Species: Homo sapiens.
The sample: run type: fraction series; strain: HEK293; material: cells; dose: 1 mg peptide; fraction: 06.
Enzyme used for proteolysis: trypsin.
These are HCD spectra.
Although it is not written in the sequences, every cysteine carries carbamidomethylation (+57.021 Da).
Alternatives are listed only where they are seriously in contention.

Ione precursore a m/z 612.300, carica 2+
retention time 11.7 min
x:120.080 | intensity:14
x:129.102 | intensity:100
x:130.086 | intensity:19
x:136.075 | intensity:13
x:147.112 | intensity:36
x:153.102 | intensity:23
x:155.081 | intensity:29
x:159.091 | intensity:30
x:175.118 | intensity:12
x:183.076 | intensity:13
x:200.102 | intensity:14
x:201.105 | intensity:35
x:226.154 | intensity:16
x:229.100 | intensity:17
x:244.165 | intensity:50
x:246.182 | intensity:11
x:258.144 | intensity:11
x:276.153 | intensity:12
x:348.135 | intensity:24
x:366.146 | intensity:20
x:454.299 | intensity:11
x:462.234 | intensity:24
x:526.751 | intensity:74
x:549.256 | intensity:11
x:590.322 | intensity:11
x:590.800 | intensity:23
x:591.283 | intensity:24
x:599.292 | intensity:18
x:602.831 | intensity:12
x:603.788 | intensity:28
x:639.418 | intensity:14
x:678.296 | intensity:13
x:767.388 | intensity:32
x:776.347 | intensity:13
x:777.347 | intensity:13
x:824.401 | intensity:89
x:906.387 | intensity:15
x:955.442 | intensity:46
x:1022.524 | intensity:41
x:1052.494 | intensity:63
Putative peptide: [Carbamyl]-KPMGPAHWEK [almost certain]
PTMs: carbamylation on the N-terminus
Calculated monoisotopic mass: 1222.5917 Da
Bonds covered: 8 of 9
From protein: Protein FAM98A (FAM98A, Q8NCA5)
Protein positions: 194-203
Taxon: Homo sapiens
Measured neutral mass: 1222.585 Da
Fragment ions: 147.11 -> y1, 276.15 -> y2, 462.23 -> y3, 599.29 -> y4, 767.39 -> y6, 824.40 -> y7, 955.44 -> y8, 1052.49 -> y9, 526.75 -> y9++, 129.10 -> y1-H2O, 130.09 -> y1-NH3, 258.14 -> y2-H2O, 603.79 -> precursor-NH3++, 155.08 -> int(GP), 201.11 -> int(PM-CO), 229.10 -> int(PM), 159.09 -> immonium W